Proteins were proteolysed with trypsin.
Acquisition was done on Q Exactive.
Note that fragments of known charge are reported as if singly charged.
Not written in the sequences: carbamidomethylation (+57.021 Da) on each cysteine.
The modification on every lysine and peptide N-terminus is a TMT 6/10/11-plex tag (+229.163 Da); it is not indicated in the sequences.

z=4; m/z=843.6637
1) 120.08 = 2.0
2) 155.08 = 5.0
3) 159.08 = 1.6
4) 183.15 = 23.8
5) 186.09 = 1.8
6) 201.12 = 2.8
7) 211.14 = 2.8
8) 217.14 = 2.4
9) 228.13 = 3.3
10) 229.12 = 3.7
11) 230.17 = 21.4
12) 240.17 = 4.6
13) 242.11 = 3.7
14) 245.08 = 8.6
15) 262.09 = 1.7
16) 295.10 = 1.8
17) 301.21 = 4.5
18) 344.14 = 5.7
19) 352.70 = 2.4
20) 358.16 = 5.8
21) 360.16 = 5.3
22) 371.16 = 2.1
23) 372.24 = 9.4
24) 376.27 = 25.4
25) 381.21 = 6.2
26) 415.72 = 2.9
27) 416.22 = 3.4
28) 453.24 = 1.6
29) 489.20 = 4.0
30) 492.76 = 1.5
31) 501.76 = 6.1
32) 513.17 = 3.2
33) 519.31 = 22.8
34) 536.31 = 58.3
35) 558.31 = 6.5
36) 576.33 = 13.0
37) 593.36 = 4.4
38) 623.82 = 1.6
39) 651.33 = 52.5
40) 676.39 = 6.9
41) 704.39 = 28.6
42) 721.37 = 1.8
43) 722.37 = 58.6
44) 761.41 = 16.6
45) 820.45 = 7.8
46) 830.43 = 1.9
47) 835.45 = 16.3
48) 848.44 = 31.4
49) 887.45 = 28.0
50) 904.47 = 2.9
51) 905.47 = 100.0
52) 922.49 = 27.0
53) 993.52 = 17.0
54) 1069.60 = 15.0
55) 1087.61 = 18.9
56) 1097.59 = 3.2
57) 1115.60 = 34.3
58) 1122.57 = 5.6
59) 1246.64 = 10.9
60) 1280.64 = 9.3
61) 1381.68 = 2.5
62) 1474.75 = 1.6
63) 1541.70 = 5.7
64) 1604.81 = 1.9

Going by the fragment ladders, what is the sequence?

The 4+ precursor ion, m/z 843.6637, has neutral mass 3370.626 Da.

The y ions, taken from the C-terminus, build up from water plus a proton (19.018):
y1 376.27: +357.25 = K(+229.16)
y2 536.31: +160.04 = C(+57.02)
y3 651.33: +115.02 = D
y4 722.37: +71.04 = A
y5 835.45: +113.08 = L/I
y6 922.49: +87.04 = S
y7 993.52: +71.03 = A
y8 1122.57: +129.05 = E
y10 1280.64: +158.07 = a mass that would fit A + S, or G + T
y11 1381.68: +101.04 = T
Taking the last y ion from MH+ leaves 1989.95 = unidentified residues

b-ion series, N-terminus onward, starting at 1.007 (a proton):
b1 301.21: +300.20 = A with the terminal +229.16
b2 372.24: +71.03 = A
b3 519.31: +147.07 = F
b4 576.33: +57.02 = G
b5 704.39: +128.06 = Q
b6 761.41: +57.02 = G
b7 848.44: +87.03 = S
b8 905.47: +57.03 = G
b10 1115.60: +210.13 = a mass that would fit L/I + P
b11 1246.64: +131.04 = M
b13 1474.75: +228.11 = a mass that would fit D + L/I, or E + V, or M + P

b 1474.75 plus y 1381.68 differs from the neutral mass plus two protons by 516.21 = unidentified residues

Partial sequence: AAFGQGSG[210.13 Da]M[228.11 Da][516.21 Da]T[158.07 Da]EASLADCK. Each L may be isoleucine.

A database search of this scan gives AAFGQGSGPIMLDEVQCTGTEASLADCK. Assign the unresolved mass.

210.13 Da is PI, whose residues add up to 210.137.
228.11 Da is LD, whose residues add up to 228.111.
516.21 Da is EVQC[+57.0215], whose residues add up to 516.200.
158.07 Da is GT, whose residues add up to 158.069.
The peptide's calculated mass is 3370.625 Da.

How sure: 99%
Ion assignments: 905.47 is b8, 722.37 is y4, 536.31 is y2, 651.33 is y3, 1115.60 is b10, 848.44 is b7, 704.39 is b5, 887.45 is b8-H2O, 922.49 is y6, 376.27 is y1, 183.15 is internal PI-CO, 519.31 is b3, 230.17 is whole tag, 1087.61 is a10, 993.52 is y7, 761.41 is b6, 835.45 is y5, 576.33 is b4, 1246.64 is b11, 372.24 is b2, 1280.64 is y10, 245.08 is internal DE, 820.45 is a7, 676.39 is a5, 358.16 is internal LDE, 344.14 is internal DEV, 1122.57 is y8, 360.16 is internal MLD, 155.08 is internal GP, 301.21 is b1, 489.20 is internal MLDE, 229.12 is internal LD, 242.11 is internal SGP, 228.13 is internal VQ, 1097.59 is b10-H2O, 904.47 is y6-H2O, 211.14 is internal PI, 201.12 is internal SL, 1381.68 is y11, 120.08 is imm(F), 830.43 is b7-H2O, 186.09 is internal GQ, 262.09 is internal CT, 159.08 is internal TG, 1474.75 is b13, 453.24 is y6-NH3²⁺